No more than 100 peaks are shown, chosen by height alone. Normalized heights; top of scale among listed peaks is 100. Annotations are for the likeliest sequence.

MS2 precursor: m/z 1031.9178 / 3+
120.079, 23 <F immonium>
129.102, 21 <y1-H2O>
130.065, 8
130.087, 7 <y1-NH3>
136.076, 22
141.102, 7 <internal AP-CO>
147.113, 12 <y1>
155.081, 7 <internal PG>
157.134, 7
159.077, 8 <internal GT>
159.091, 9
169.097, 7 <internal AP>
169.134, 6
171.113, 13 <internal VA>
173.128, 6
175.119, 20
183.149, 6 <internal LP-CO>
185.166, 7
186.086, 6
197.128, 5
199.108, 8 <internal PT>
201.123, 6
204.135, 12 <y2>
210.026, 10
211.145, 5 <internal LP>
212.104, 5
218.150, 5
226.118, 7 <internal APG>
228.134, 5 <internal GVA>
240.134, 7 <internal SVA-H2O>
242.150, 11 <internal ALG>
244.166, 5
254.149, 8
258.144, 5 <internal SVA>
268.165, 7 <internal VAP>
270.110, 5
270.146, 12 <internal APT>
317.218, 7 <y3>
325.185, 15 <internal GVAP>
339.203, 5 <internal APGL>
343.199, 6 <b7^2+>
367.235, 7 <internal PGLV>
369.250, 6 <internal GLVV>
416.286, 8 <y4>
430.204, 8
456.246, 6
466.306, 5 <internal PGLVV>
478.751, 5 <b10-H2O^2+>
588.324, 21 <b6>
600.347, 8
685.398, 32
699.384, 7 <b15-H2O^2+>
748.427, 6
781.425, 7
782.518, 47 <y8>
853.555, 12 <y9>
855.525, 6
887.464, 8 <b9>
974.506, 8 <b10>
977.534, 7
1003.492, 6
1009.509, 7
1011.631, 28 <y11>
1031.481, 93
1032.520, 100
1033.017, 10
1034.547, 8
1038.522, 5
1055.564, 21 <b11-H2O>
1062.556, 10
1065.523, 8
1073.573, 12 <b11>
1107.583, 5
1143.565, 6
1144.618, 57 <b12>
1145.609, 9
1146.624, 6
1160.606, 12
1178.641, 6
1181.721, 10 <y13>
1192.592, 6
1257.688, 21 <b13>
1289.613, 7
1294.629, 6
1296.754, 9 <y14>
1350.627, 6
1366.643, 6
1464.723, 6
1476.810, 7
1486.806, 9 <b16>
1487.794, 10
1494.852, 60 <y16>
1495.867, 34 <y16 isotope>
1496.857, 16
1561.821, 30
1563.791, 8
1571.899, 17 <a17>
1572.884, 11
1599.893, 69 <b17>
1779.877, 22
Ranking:
#1 RFGGVAPTTSVALGTALPTDGIGTAPGLVVIGK: 99%
Modified residues: none
Chemical formula: C139H233N37O42
Theoretical neutral mass: 3092.7234 Da
Error: +2.6 ppm
Bonds covered: 18 of 32
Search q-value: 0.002
From protein: IPTL-CTERM protein sorting domain-containing protein (MELA_00855, A0A564ZIL9)
Protein's organism: Candidatus Methylomirabilis
Neutral mass: 3092.732 Da
Specificity: one end was not made by the enzyme

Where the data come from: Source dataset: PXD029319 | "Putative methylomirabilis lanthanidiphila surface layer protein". Species of origin: Candidatus Methylomirabilis lanthanidiphila. Experimental condition: material: enriched S-layer patches from bioreactor enrichment culture; medium: nitrite mineral medium with methane; extract: S-layer enrichment (SDS boiling, ultracentrifugation). The enzyme used for digestion was trypsin. Mass spectrometer: Q Exactive.